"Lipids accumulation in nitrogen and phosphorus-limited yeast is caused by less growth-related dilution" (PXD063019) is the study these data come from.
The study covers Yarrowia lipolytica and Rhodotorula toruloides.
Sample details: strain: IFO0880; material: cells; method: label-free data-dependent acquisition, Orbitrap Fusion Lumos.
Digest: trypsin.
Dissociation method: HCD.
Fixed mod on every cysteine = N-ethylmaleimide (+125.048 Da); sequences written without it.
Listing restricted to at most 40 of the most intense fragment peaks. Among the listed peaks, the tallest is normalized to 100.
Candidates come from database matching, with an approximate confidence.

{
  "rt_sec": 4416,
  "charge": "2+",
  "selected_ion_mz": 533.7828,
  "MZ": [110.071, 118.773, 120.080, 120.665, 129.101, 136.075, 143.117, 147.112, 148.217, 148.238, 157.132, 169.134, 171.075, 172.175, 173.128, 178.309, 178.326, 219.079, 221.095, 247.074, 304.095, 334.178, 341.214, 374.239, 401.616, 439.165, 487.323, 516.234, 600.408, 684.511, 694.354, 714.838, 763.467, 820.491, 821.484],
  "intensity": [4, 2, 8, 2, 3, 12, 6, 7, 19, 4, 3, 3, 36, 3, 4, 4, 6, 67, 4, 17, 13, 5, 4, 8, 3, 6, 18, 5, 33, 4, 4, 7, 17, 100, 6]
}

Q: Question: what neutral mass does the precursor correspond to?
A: The calculation (m/z − 1.00728) × 2 returns 1065.551 Da.

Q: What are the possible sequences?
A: DMGYLLNLK (very high, 99%)

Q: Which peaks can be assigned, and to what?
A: 147.112 y1; 374.239 y3; 487.323 y4; 600.408 y5; 763.467 y6; 820.491 y7; 247.074 b2; 304.095 b3; 129.101 y1-H2O; 219.079 a2; 341.214 internal LLN; 136.075 immonium Y

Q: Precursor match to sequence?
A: That is an error of -1.7 ppm, since the calculated m/z is 533.7837.

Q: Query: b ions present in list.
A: b2 and b3.

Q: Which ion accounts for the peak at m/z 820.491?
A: For m/z 820.491, the assignment is y7: the last 7 residues (GYLLNLK), charge 1+.